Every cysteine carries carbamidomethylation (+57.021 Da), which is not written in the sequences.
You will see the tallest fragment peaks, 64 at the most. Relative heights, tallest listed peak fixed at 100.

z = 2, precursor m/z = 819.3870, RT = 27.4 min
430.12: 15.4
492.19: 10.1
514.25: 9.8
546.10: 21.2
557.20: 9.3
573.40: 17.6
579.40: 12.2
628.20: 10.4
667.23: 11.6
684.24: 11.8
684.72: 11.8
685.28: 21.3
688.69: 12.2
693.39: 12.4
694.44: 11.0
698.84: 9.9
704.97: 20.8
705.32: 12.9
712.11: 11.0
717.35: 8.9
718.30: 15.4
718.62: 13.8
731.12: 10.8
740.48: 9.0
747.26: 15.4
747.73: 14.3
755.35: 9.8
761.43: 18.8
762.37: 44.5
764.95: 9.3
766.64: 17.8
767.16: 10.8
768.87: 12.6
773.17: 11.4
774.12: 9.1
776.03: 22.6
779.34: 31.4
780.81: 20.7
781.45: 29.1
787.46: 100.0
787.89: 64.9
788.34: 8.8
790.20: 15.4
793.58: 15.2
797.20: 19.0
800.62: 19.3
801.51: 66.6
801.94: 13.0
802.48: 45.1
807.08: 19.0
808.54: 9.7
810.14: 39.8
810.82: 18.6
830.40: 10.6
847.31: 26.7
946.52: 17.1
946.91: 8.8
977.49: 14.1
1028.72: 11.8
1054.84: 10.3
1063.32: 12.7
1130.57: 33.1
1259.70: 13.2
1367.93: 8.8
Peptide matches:
#1 M[+15.9949]CAEAIVEGSQNGKK (90%)
Elemental formula: C65H112N20O25S2
Calculated mass: 1636.7549 Da
Precursor error: +2.8 ppm
Bond coverage: 6 of 14
Peak labels: y7 = 718.30, p-H2O^2+ = 810.14, y8 = 847.31, y9 = 946.52, b9 = 977.49, y11 = 1130.57, y12 = 1259.70

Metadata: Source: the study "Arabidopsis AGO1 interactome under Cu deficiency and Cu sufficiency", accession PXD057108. Origin (species): Arabidopsis thaliana. Conditions of this sample: strain: Col-0; material: seedlings; time: 12 days growth; extract: Strep-Tactin affinity purification of TST-AGO1 complexes. The digestion used trypsin. How were the spectra acquired? On Orbitrap Fusion, using CID. MS2 resolution: low (0.5 m/z tolerance).